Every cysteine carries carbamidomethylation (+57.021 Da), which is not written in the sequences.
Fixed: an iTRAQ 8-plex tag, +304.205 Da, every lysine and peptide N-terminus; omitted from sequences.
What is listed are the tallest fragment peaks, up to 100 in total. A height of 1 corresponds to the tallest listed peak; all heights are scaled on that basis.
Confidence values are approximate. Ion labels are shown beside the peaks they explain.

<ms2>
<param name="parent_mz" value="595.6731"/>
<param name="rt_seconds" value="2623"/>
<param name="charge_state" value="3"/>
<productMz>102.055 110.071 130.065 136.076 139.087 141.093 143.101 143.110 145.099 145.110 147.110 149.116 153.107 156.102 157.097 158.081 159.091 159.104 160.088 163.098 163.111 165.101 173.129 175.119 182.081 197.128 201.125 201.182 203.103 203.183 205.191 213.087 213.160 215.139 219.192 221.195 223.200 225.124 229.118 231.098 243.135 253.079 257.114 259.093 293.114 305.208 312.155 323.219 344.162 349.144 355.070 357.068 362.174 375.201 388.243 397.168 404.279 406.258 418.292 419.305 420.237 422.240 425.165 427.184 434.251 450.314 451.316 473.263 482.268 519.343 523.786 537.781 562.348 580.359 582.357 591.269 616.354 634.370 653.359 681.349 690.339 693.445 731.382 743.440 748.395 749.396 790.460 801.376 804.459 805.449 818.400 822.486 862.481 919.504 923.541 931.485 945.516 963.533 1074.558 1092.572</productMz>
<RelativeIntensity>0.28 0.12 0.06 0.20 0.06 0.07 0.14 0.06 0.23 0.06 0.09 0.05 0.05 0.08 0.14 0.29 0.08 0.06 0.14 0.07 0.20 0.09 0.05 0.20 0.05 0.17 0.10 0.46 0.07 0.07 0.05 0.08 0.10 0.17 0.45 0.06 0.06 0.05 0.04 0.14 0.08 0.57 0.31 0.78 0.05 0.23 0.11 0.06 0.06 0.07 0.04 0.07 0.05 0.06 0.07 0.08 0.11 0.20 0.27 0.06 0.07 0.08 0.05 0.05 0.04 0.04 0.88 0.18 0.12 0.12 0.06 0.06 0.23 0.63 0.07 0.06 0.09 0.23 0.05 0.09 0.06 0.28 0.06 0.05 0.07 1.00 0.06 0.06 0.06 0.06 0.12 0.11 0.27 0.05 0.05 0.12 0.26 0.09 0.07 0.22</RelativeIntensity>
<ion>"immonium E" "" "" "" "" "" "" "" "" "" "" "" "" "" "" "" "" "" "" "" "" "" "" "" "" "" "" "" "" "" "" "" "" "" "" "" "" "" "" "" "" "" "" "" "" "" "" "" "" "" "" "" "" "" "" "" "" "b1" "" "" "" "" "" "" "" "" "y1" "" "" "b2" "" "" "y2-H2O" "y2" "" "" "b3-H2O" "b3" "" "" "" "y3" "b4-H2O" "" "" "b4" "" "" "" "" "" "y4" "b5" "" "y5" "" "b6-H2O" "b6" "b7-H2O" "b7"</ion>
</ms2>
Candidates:
1. TLDDLTELEK (0.99)
PTMs: only the fixed ones; Monoisotopic mass: 1784.0029 Da; Error: -3.0 ppm; Intensity explained: 35%

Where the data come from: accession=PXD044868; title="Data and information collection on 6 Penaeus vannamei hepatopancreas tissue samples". Material from Penaeus vannamei was analysed. The sample: material: hepatopancreas; treatment: white spot syndrome virus infection; time: 12 h post infection. enzyme=trypsin. Instrument used: Q Exactive HF.